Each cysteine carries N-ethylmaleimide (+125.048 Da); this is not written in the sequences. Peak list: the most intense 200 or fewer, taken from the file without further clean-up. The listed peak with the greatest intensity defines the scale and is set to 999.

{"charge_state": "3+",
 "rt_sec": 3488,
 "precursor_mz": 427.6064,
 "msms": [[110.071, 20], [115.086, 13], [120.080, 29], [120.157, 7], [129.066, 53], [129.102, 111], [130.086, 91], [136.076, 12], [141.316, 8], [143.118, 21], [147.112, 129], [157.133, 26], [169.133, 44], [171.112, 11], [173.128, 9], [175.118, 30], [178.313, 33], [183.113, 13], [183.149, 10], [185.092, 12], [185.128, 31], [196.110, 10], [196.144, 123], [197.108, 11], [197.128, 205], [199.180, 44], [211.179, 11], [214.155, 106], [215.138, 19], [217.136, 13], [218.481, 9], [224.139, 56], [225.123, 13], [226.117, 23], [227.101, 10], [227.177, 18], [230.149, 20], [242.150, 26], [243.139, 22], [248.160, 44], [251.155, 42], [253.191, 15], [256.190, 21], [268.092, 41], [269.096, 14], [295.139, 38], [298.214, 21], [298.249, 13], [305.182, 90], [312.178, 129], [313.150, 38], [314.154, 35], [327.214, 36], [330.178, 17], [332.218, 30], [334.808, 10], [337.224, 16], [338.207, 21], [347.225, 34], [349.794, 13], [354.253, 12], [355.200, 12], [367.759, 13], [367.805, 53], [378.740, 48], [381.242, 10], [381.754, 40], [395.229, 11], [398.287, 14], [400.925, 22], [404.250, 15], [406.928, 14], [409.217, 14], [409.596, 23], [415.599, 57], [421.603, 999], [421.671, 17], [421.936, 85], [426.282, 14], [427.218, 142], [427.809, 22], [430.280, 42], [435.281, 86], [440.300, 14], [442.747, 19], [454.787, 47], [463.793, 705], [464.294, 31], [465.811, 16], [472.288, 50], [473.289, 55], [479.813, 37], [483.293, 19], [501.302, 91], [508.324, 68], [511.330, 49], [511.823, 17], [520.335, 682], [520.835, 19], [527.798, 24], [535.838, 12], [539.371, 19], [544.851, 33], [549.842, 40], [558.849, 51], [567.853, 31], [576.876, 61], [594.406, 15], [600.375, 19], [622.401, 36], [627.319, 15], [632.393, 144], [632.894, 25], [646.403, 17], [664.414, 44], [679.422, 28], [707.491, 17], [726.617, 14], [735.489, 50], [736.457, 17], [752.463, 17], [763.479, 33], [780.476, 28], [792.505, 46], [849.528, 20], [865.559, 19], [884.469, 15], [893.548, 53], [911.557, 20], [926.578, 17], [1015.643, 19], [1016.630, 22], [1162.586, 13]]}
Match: QILGLRVPVGTK
Confidence: confident
Modifications: none; Molecular formula: C58H105N17O15; Theoretical neutral mass: 1279.7976 Da; Share of listed intensity explained: 67%; Bond coverage: 11 of 11; From protein: Protein HGH1 homolog (FGENESH: predicted gene_2.451, A0A0K3CE18); Location: 126-137; Observed mass: 1279.797 Da
What each peak is: 421.603 = parent-H2O^3+ | 463.793 = y(9)^2+ | 520.335 = y(10)^2+ | 197.128 = VP internal | 147.112 = y(1) | 129.102 = y(1)-H2O | 214.155 = a(2) | 501.302 = y(5) | 130.086 = y(1)-NH3 | 305.182 = y(3) | 435.281 = y(8)^2+ | 421.936 = parent-H2O^3+ isotope | 508.324 = b(10)-H2O^2+ | 576.876 = y(11)^2+ | 224.139 = b(2)-H2O | 558.849 = b(11)-H2O^2+ | 511.330 = y(10)-H2O^2+ | 378.740 = y(7)^2+ | 454.787 = y(9)-H2O^2+ | 169.133 = VP-CO internal | 199.180 = IL-CO internal | 248.160 = y(2) | 664.414 = b(6)-NH3 | 251.155 = y(5)^2+ | 430.280 = b(8)-H2O^2+ | 381.754 = b(7)-H2O^2+ | 479.813 = b(9)-H2O^2+ | 327.214 = GLR internal | 347.225 = y(10)^3+ | 763.479 = b(7)-NH3 | 464.294 = y(9)^2+ isotope | 567.853 = b(11)^2+ | 332.218 = b(6)-H2O^2+ | 242.150 = b(2) | 1016.630 = b(10)-NH3 | 338.207 = b(3)-NH3 | 143.118 = LG-CO internal | 230.149 = y(2)-H2O | 1015.643 = b(10)-H2O | 520.835 = y(10)^2+ isotope | 600.375 = y(6) | 483.293 = y(5)-H2O | 227.177 = IL internal | 511.823 = y(10)-NH3^2+ | 926.578 = y(9) | 337.224 = b(3)-H2O | 404.250 = y(4) | 440.300 = LGLR internal | 426.282 = GLRV internal | 225.123 = b(2)-NH3 | 355.200 = PVGT internal | 395.229 = b(4)-NH3 | 171.112 = LG internal

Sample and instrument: Species in the dataset: Yarrowia lipolytica and Rhodotorula toruloides. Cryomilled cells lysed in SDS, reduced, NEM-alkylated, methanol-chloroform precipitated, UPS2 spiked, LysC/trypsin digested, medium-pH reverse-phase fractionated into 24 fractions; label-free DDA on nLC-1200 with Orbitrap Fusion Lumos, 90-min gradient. Experimental condition: strain: IFO0880; material: cells; method: label-free data-dependent acquisition, Orbitrap Fusion Lumos. Protein cleavage by trypsin. The peptide ions were fragmented by HCD.